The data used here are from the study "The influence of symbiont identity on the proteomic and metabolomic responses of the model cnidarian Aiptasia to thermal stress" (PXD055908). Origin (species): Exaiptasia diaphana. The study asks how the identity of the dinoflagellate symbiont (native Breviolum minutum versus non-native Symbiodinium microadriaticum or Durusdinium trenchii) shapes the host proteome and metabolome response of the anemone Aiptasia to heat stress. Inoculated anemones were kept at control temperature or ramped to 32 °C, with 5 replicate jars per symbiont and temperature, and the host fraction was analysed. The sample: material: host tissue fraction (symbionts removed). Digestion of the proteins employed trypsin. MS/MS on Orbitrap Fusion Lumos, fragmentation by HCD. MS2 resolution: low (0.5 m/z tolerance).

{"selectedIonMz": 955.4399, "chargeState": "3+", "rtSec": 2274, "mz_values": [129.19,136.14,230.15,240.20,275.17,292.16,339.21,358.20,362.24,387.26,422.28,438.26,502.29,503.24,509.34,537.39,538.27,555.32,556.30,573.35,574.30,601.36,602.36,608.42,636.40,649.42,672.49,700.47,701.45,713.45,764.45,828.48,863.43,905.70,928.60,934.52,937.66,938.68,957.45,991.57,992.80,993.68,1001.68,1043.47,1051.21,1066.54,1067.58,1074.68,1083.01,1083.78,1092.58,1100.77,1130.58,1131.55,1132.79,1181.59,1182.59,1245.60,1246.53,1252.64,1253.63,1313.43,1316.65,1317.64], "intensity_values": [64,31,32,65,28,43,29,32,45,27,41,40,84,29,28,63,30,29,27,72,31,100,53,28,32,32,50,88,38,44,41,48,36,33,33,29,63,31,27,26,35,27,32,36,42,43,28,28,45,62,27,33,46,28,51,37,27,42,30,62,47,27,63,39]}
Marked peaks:
- y2+, 275.17
- y3+, 422.28
- y5+, 713.45
- y6+, 828.48
- y8+, 1043.47
- y9+, 1130.58
- y10+, 1245.60
- y11+, 1316.65
- y16++, 937.66
- y17++, 1001.68
- y18++, 1083.01
- y19++, 1132.79
- y22++, 1313.43
- b2+, 240.20
- b3+, 387.26
- b4+, 502.29
- b5+, 601.36
- b6+, 700.47
- b7+, 863.43
- b8+, 991.57
- b9+, 1092.58
- y1-H2O+, 129.19
- imm Y, 136.14
- b4+ 13C, 503.24
- b5+ 13C, 602.36
- b6+ 13C, 701.45
- y9+ 13C, 1131.55
- y10+ 13C, 1246.53
- y11+ 13C, 1317.64
Potential peptides:
* [Gln->pyro-Glu]-QKM[Oxidation]DVVYQTQTNIADSSKDYQM[Oxidation]QK, 99%
PTMs: cyclisation to pyroglutamate on the N-terminus, oxidation on M3 and oxidation on M22 | Chemical formula: C120H190N32O45S2 | Matched intensity: 50% | Bonds covered: 16 of 23 | Organism: Exaiptasia diaphana | Measured neutral mass: 2863.298 Da